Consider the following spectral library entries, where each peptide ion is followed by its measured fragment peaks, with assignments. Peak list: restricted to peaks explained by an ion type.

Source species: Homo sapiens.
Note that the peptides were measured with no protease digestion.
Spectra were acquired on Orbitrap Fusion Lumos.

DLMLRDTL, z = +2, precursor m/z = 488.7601
104.053 1 immonium M
132.102 4 y1
201.123 53 a2
229.118 17 b2
233.149 1 y2
360.157 3 b3
486.267 1 y4-H2O
504.276 12 y4
516.260 1 internal MLRD
617.360 43 y5
629.344 1 b5
730.389 4 y6-H2O
744.368 2 b6
748.400 100 y6
817.425 3 a7
827.405 2 b7-H2O
845.413 7 b7
Confidence in the match: 0.99